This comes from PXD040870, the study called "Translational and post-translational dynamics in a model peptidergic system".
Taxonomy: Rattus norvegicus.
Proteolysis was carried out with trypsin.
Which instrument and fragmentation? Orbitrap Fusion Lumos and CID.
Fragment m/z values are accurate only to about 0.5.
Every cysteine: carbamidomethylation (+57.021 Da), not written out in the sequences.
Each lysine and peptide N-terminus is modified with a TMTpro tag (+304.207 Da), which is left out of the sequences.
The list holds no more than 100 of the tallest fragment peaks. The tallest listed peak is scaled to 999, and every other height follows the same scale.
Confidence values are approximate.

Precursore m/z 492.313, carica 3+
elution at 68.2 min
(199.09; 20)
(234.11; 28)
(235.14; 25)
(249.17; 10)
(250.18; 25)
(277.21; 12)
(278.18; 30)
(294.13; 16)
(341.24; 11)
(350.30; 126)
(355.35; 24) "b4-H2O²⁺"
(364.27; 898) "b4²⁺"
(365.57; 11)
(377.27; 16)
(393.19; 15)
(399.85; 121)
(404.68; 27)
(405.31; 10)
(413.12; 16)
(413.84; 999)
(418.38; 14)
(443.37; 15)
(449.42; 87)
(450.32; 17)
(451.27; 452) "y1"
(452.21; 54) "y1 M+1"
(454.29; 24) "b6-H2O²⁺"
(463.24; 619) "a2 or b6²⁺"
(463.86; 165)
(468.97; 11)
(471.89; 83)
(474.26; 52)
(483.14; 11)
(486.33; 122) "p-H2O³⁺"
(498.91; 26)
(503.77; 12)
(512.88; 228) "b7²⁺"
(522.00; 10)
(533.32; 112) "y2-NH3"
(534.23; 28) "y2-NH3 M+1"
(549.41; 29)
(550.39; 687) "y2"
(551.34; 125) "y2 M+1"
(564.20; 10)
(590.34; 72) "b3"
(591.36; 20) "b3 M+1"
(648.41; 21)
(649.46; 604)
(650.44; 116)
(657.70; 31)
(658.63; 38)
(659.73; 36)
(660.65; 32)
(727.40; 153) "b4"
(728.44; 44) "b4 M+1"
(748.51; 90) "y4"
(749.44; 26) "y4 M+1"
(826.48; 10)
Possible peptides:
1. VSVHTPVK, probability 0.85
2. anything else, probability 0.15
Modifications: only the fixed ones | Molecular formula: C55[13C]14H117N13[15N]4O17 | Backbone bonds with an ion: 4 of 7